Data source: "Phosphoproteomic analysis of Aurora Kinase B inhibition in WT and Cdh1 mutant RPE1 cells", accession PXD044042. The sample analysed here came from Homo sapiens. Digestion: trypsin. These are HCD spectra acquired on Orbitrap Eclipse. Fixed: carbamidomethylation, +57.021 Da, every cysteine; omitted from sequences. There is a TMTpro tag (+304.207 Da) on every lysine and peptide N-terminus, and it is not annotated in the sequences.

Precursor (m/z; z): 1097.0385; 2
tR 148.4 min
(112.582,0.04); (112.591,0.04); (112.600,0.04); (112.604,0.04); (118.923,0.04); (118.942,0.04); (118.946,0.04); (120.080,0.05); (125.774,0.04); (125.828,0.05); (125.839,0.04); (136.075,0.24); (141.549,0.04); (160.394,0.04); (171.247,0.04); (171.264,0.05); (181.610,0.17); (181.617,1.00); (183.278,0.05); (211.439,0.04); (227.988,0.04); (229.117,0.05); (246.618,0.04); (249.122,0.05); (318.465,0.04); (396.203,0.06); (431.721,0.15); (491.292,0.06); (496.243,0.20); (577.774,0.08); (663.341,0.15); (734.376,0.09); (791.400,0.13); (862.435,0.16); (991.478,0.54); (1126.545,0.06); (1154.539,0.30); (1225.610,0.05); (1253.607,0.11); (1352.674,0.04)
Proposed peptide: WGDAGAEYVVESTGVFTT
How sure: 99%
Close rivals: none
Molecular formula: C93[13C]7H146N20[15N]2O33; Precursor error: +1.2 ppm; Bond coverage: 9 of 17; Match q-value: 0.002; Protein's organism: Homo sapiens; Specificity: one end was not made by the enzyme; Residues the ladder does not order: G2-D3, E11-T18
Peak annotations:
(112.582,0.04) none; (112.591,0.04) none; (112.600,0.04) none; (112.604,0.04) none; (118.923,0.04) none; (118.942,0.04) none; (118.946,0.04) none; (120.080,0.05) imm. F; (125.774,0.04) none; (125.828,0.05) none; (125.839,0.04) none; (136.075,0.24) imm. Y; (141.549,0.04) none; (160.394,0.04) none; (171.247,0.04) none; (171.264,0.05) none; (181.610,0.17) none; (181.617,1.00) none; (183.278,0.05) none; (211.439,0.04) none; (227.988,0.04) none; (229.117,0.05) int. VE; (246.618,0.04) none; (249.122,0.05) int. FT; (318.465,0.04) none; (396.203,0.06) none; (431.721,0.15) none; (491.292,0.06) b1; (496.243,0.20) none; (577.774,0.08) none; (663.341,0.15) b3; (734.376,0.09) b4; (791.400,0.13) b5; (862.435,0.16) b6; (991.478,0.54) b7; (1126.545,0.06) a8; (1154.539,0.30) b8; (1225.610,0.05) a9; (1253.607,0.11) b9; (1352.674,0.04) b10